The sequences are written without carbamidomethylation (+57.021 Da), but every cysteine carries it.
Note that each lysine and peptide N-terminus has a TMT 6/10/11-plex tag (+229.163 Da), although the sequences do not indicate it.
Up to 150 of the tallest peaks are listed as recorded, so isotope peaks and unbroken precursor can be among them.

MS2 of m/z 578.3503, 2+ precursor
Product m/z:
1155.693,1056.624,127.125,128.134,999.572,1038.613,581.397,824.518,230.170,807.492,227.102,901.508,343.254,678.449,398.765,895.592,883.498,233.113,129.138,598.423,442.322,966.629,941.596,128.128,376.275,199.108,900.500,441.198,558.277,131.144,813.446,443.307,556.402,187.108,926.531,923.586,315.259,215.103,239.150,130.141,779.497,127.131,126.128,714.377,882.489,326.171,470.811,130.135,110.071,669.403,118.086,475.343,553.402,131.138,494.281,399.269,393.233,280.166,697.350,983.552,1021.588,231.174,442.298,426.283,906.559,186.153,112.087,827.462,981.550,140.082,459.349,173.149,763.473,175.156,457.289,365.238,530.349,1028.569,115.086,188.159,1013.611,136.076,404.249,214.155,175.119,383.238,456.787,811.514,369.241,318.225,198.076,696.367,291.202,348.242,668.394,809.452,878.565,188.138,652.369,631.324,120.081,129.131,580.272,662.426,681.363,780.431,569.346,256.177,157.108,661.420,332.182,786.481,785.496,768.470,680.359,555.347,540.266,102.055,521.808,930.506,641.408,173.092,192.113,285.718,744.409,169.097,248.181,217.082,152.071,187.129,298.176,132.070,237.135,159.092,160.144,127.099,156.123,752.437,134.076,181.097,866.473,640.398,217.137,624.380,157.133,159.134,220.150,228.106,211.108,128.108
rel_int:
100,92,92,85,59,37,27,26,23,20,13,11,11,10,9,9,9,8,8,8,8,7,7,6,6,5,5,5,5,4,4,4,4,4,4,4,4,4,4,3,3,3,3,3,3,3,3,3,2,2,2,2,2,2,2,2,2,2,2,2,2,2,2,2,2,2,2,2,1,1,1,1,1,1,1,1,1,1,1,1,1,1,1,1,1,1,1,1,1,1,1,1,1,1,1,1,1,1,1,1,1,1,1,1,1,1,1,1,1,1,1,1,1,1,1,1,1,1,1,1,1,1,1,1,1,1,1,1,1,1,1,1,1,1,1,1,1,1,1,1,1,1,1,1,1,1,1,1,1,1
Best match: LVRPEVDV
Estimated probability: 99%
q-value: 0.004
Taxon: Homo sapiens
Measured neutral mass: 1154.686 Da
What each peak is: 1155.693 = precursor; 127.125 = reporter ion; 128.134 = reporter ion; 1038.613 = b7; 581.397 = b3-NH3; 824.518 = b5; 230.170 = tag ion; 807.492 = b5-NH3; 343.254 = b1; 678.449 = b4-NH3; 895.592 = a6; 233.113 = y2; 129.138 = reporter ion; 598.423 = b3; 442.322 = b2; 128.128 = reporter ion; 441.198 = PEVD internal; 558.277 = y5; 131.144 = reporter ion; 813.446 = y7; 923.586 = b6; 315.259 = a1; 215.103 = y2-H2O; 130.141 = reporter ion; 127.131 = reporter ion; 126.128 = reporter ion; 714.377 = y6; 326.171 = PEV internal; 130.135 = reporter ion; 118.086 = y1; 131.138 = reporter ion; 697.350 = y6-NH3; 1021.588 = b7-NH3; 231.174 = tag ion isotope; 906.559 = b6-NH3; 112.087 = immonium R-NH3; 404.249 = b5-NH3 2+; 696.367 = y6-H2O; 348.242 = b4 2+; 129.131 = reporter ion; 569.346 = precursor-H2O 2+; 332.182 = y3; 540.266 = y5-H2O; 102.055 = immonium E

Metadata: The sample was sourced from Homo sapiens. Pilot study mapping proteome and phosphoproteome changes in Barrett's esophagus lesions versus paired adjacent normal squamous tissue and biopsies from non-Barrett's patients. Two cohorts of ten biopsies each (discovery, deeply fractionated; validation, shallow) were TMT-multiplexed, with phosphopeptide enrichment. Sample conditions: material: esophageal biopsy; multiplexed: Barrett's esophagus, paired adjacent normal and non-Barrett's control biopsies. Protease used: trypsin. Analysis was carried out on Q Exactive HF-X. Fragment m/z values are singly charged equivalents where a charge could be assigned, and as recorded otherwise.